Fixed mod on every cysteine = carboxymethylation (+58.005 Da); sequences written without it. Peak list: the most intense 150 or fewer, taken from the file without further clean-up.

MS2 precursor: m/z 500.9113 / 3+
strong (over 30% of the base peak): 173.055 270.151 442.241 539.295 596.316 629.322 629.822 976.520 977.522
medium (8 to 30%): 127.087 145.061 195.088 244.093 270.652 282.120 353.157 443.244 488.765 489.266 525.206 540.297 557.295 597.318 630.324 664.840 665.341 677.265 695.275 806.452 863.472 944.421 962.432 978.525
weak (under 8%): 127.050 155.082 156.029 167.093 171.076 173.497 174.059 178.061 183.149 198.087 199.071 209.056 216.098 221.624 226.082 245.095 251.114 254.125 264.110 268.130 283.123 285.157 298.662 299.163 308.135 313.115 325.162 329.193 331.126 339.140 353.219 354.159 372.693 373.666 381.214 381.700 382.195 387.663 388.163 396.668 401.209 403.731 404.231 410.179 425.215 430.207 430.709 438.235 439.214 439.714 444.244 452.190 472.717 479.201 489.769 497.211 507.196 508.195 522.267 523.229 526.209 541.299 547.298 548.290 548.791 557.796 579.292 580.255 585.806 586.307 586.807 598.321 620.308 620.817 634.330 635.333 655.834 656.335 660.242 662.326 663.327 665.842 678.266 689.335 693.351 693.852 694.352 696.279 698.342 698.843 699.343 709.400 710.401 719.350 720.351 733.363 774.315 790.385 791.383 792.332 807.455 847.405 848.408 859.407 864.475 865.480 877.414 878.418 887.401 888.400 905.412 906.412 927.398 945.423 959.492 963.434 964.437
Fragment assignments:
| m/z | ion |
|---|---|
| 127.087 | int GP-28 |
| 145.061 | a2 |
| 155.082 | int GP |
| 167.093 | int GH-28 |
| 171.076 | int P(ox)G |
| 173.055 | b2 |
| 174.059 | b2 13C |
| 195.088 | int GH |
| 216.098 | a3 |
| 221.624 | y4^2+ |
| 226.082 | b3-18 |
| 244.093 | b3 |
| 245.095 | b3 13C |
| 251.114 | int HP(ox) |
| 264.110 | int SGH-18 |
| 268.130 | int P(ox)GP |
| 270.151 | y5^2+ |
| 270.652 | y5^2+ 13C |
| 282.120 | int SGH |
| 283.123 | int SGH 13C |
| 298.662 | y6^2+ |
| 299.163 | y6^2+ 13C |
| 308.135 | int GHP(ox) |
| 313.115 | b4-18 |
| 329.193 | y3 |
| 331.126 | b4 |
| 353.157 | int ASGH |
| 354.159 | int ASGH 13C |
| 381.214 | int P(ox)GPI |
| 387.663 | b9-18^2+ |
| 388.163 | b9-18^2+ 13C |
| 396.668 | b9^2+ |
| 403.731 | y8^2+ |
| 404.231 | y8^2+ 13C |
| 425.215 | y4-17 |
| 438.235 | int P(ox)GPIG |
| 442.241 | y4 |
| 443.244 | y4 13C |
| 444.244 | y4 13C2 |
| 472.717 | b11-18^2+ |
| 488.765 | y10^2+ |
| 489.266 | y10^2+ 13C |
| 489.769 | y10^2+ 13C2 |
| 497.211 | a6 |
| 507.196 | b6-18 |
| 508.195 | b6-18 13C |
| 522.267 | y5-17 |
| 525.206 | b6 |
| 526.209 | b6 13C |
| 539.295 | y5 |
| 540.297 | y5 13C |
| 541.299 | y5 13C2 |
| 557.295 | y11^2+ |
| 557.796 | y11^2+ 13C |
| 579.292 | y6-17 |
| 585.806 | y12^2+ |
| 586.307 | y12^2+ 13C |
| 586.807 | y12^2+ 13C2 |
| 596.316 | y6 |
| 597.318 | y6 13C |
| 598.321 | y6 13C2 |
| 629.322 | y13^2+ |
| 629.822 | y13^2+ 13C |
| 630.324 | y13^2+ 13C2 |
| 655.834 | y14-18^2+ |
| 656.335 | y14-18^2+ 13C |
| 664.840 | y14^2+ |
| 665.341 | y14^2+ 13C |
| 665.842 | y14^2+ 13C2 |
| 677.265 | b8-18 |
| 678.266 | b8-18 13C |
| 693.351 | y15^2+ |
| 693.852 | y15^2+ 13C |
| 694.352 | y15^2+ 13C2 |
| 695.275 | b8 |
| 696.279 | b8 13C |
| 709.400 | y7 |
| 710.401 | y7 13C |
| 774.315 | b9-18 |
| 792.332 | b9 |
| 806.452 | y8 |
| 807.455 | y8 13C |
| 863.472 | y9 |
| 864.475 | y9 13C |
| 865.480 | y9 13C2 |
| 877.414 | a10 |
| 878.418 | a10 13C |
| 887.401 | b10-18 |
| 888.400 | b10-18 13C |
| 905.412 | b10 |
| 906.412 | b10 13C |
| 944.421 | b11-18 |
| 945.423 | b11-18 13C |
| 959.492 | y10-17 |
| 962.432 | b11 |
| 963.434 | b11 13C |
| 964.437 | b11 13C2 |
| 976.520 | y10 |
| 977.522 | y10 13C |
| 978.525 | y10 13C2 |
Likeliest peptide: DGASGHP(ox)GPIGPP(ox)GPR
Assignment confidence: 0.90
Modifications: oxidation on P7 and oxidation on P13 | Formula: C63H97N21O22 | Calculated monoisotopic mass: 1499.7117 Da | Protein: Collagen type III alpha 1 chain (COL3A1, A0A8D2BLC3) | Protein positions: 1157-1172 | Taxon: Sus scrofa | Measured neutral mass: 1499.712 Da

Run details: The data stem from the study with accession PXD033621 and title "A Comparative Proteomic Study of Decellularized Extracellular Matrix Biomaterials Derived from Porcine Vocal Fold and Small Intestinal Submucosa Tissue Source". Organism(s): Sus scrofa. Sample details: material: vocal fold; treatment: native (not decellularized). Protease for the digest: trypsin. MS/MS acquired on Orbitrap Fusion.